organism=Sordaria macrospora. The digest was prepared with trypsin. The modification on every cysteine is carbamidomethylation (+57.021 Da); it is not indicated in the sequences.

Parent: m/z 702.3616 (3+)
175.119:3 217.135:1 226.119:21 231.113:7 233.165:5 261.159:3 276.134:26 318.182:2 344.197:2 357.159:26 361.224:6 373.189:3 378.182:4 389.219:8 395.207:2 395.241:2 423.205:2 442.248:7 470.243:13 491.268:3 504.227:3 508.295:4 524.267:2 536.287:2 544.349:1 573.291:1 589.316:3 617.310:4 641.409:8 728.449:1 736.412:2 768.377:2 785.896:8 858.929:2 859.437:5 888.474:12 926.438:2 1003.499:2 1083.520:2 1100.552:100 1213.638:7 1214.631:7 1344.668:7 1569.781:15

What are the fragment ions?
175.12  y1
641.41  y6
728.45  y7
888.47  y8
1003.50  y9
1100.55  y10
1213.64  y11
1344.67  y12
1569.78  y14
858.93  y15^2+
276.13  b3
389.22  b4
536.29  b5
1083.52  y10-NH3
361.22  a4
508.30  a5
226.12  PQ internal
233.17  FL-CO internal
261.16  FL internal
357.16  PQM internal
373.19  FPQ internal
470.24  PQMI internal
504.23  FPQM internal

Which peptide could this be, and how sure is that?
GAFLFPQMIPDCSPAGLKR (very strong)

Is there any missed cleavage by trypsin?
Missed after K18; count 1.